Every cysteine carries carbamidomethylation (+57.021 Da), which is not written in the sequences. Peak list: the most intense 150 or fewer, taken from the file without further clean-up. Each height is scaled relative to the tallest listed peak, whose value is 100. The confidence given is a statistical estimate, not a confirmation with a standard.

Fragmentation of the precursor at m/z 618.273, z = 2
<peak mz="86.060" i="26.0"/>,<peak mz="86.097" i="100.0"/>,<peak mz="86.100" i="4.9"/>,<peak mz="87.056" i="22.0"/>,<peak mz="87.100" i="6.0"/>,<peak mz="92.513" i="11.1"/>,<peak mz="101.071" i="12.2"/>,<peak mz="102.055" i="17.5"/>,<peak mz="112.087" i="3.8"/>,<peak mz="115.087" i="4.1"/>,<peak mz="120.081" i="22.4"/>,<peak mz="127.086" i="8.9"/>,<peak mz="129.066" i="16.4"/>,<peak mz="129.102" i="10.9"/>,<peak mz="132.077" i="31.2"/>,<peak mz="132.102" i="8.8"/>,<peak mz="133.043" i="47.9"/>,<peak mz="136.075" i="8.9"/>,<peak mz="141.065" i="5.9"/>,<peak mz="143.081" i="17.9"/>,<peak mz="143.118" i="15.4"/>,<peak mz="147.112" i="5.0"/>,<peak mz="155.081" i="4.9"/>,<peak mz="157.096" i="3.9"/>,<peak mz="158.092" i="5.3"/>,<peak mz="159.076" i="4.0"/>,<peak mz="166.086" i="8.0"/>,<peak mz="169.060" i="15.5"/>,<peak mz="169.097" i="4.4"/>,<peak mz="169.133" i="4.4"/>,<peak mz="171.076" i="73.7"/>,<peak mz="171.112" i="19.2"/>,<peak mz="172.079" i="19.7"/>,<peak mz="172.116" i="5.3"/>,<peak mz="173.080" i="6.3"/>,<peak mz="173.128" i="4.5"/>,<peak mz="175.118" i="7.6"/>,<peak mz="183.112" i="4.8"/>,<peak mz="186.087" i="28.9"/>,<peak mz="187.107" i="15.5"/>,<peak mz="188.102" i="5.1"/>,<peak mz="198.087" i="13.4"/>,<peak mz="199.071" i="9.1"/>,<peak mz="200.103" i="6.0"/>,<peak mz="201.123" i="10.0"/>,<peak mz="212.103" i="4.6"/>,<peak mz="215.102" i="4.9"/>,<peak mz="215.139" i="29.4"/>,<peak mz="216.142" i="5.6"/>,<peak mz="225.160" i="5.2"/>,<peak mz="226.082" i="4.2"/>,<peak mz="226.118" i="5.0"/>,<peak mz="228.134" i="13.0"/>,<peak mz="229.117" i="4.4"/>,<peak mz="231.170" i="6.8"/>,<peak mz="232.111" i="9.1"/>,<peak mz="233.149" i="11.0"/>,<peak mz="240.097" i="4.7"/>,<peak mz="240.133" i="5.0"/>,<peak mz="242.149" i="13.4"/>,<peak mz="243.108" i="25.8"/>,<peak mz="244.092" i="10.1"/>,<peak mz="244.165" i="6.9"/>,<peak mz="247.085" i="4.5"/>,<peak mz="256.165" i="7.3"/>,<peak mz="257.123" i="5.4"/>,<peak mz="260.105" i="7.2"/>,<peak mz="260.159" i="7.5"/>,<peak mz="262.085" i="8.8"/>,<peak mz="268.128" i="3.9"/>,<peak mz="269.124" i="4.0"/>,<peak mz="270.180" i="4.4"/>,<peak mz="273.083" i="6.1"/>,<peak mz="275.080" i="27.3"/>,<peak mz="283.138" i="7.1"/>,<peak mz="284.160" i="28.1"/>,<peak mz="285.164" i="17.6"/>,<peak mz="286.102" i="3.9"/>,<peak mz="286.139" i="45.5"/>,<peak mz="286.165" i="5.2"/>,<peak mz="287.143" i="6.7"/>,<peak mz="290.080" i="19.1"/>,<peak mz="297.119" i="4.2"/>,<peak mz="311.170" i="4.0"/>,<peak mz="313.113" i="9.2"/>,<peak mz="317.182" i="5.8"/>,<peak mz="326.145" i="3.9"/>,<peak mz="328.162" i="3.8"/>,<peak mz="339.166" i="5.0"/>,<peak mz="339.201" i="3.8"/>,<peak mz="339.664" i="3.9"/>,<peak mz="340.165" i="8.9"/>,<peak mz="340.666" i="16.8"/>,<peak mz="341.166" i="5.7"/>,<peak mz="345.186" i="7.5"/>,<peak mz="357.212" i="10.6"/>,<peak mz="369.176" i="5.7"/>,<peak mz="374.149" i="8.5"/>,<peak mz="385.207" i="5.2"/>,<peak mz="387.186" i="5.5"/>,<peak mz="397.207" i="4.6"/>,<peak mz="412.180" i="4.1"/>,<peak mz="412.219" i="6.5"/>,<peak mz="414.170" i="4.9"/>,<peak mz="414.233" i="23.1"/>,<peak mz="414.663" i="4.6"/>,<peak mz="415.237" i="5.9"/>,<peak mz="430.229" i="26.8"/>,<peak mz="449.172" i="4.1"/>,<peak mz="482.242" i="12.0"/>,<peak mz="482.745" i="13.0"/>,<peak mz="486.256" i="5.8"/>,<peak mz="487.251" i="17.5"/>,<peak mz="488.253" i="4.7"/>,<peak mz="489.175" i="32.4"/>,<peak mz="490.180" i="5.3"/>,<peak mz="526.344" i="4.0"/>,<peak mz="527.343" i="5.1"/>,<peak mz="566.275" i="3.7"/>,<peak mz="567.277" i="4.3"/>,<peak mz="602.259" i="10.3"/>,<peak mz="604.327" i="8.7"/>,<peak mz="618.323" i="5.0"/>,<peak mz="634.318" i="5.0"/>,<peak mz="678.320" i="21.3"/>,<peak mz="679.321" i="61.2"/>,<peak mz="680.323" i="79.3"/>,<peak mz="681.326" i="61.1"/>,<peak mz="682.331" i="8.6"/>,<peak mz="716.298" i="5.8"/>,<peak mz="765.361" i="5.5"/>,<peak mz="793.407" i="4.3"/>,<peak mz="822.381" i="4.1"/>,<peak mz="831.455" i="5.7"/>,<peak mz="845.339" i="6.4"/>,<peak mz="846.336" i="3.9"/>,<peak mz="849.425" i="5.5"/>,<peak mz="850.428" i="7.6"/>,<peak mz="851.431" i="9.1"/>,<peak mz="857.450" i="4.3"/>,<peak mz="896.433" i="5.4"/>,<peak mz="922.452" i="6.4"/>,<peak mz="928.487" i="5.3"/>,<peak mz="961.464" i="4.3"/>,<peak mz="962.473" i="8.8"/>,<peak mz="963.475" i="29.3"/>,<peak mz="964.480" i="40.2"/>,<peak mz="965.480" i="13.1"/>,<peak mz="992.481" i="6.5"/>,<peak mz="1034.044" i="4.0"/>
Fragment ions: 132.102 (y1) | 231.170 (y2) | 961.464 (y8) | 275.080 (b2) | 374.149 (b3) | 489.175 (b4) | 602.259 (b5) | 716.298 (b6) | 845.339 (b7) | 87.056 (a1) | 247.085 (a2) | 86.097 (imm L/I) | 102.055 (imm E) | 133.043 (imm C(cam)) | 87.100 (imm L/I M+1) | 490.180 (b4 M+1) | 846.336 (b7 M+1)
Sequence: NCVDINECVL
Est. probability: 90%
Modifications: only the fixed ones | Molecular formula: C49H82N14O19S2 | Theoretical neutral mass: 1234.5322 Da | Intensity explained: 17% | Protein: Fibrillin-1 (FBN1, P35555) | Protein positions: 762-771 | Organism: Homo sapiens | Neutral mass: 1234.531 Da | Residues whose order the peaks leave open: N1-C2

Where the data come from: The origin of the sample is Homo sapiens. The study characterizes the extracellular matrix proteome of human gastric mucosa to find ECM remodeling linked to gastric cancer. Tissue from nine gastric adenocarcinoma patients (tumor, normal mucosa about 1 cm away and normal mucosa about 5 cm away) was decellularized and analysed by label-free quantitative proteomics. Recorded for this sample: material: normal distant gastric mucosa ECM (decellularized); clinical group: gastric adenocarcinoma patient. The digesting enzyme was trypsin. MS2 spectra: HCD, acquired on Q Exactive.